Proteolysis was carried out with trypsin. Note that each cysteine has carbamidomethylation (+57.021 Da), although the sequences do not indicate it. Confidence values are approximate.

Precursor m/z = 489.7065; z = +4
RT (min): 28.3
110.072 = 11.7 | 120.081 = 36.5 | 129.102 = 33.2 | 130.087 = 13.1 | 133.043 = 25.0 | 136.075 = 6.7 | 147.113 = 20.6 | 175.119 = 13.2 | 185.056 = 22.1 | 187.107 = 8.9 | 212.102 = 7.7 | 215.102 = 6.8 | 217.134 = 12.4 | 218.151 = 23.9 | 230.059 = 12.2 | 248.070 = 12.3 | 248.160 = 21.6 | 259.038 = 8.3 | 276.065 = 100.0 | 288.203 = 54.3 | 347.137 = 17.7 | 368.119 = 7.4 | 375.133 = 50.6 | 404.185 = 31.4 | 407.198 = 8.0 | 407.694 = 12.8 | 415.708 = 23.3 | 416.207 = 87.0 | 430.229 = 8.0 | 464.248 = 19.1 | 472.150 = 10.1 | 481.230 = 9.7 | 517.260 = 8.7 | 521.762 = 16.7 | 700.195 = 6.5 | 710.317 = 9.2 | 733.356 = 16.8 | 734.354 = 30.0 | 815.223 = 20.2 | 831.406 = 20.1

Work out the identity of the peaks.
y1 147.113
y2 218.151
y4 430.229
y5 517.260
y9++ 464.248
y10++ 521.762
b3 368.119
b6 700.195
b7 815.223
y1-H2O 129.102
y1-NH3 130.087
immonium H 110.072
immonium C(cam) 133.043

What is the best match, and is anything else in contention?
DDHCGDDVDGPQKSPDAK
Est. probability: 0.99